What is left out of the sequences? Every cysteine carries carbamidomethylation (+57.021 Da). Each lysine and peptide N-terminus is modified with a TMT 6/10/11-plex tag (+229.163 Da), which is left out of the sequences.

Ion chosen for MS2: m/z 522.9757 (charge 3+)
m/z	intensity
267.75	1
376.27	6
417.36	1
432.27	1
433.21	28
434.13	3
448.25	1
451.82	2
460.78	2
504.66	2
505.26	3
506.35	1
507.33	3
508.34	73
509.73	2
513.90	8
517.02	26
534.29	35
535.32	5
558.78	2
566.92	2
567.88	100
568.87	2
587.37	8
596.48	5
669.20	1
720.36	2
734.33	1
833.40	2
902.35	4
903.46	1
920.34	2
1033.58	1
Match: EDFVLSITGK [0.99]
Chemical formula: C66[13C]8H121N13[15N]2O21
Monoisotopic mass: 1565.9071 Da
Mass error: -1.1 ppm
Cleavages seen: 5 of 9
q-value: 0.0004
From protein: Nuclear factor 1 C-type (NFIC, P08651)
Protein positions: 90-99
Organism: Homo sapiens
Measured neutral mass: 1565.905 Da
What each peak is: y1+ (376.27), y2+ (433.21), y2+ isotope (434.13), b6-H2O++ (451.82), b7-H2O++ (508.34), y3+ (534.29), y3+ isotope (535.32), b8-H2O++ (558.78), b8++ (567.88), b9-H2O++ (587.37), b4+ (720.36), b5+ (833.40), b6-H2O+ (902.35), b6-H2O+ isotope (903.46), b7+ (1033.58)

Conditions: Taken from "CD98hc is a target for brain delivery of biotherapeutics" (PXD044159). Species: Homo sapiens. Peptides were produced with trypsin as the protease. MS instrument: Orbitrap Fusion | fragmentation: CID. MS2 resolution: low (0.5 m/z tolerance).